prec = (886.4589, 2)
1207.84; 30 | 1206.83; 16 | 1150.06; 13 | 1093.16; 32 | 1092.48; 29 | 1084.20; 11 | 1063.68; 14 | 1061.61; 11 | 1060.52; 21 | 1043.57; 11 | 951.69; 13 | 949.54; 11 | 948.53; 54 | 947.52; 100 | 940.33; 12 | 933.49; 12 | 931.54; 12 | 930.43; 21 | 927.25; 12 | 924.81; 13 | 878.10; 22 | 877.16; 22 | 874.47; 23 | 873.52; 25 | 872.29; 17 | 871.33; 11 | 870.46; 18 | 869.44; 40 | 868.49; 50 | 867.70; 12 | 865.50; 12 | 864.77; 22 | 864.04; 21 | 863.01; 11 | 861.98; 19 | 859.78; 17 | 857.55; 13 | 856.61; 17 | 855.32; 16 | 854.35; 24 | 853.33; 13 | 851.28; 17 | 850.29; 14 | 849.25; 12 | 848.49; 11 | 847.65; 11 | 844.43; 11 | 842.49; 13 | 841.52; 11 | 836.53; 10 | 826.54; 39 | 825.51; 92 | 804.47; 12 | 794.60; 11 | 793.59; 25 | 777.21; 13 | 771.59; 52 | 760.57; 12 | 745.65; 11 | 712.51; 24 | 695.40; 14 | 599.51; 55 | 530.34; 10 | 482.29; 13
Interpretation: RFETANLDIPPANASR (60%)
Measured neutral mass: 1770.903 Da
Assignments: b8 at 947.52 | y8 at 825.51 | b8 M+1 at 948.53 | y8 M+1 at 826.54 | y7 at 712.51 | b9 at 1060.52 | b8-NH3 at 930.43 | y7-NH3 at 695.40 | a7 at 804.47 | b8-NH3 M+1 at 931.54 | b9-NH3 at 1043.57 | b9 M+1 at 1061.61

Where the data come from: The material is from Homo sapiens. Conditions of this sample: extract: on-bead tryptic digest of immunoprecipitate; method: Orbitrap Fusion Lumos, 50 cm C18 column. Digestion protease: trypsin. Acquired with CID fragmentation. Fragment masses are of low resolution, good to about 0.5 m/z.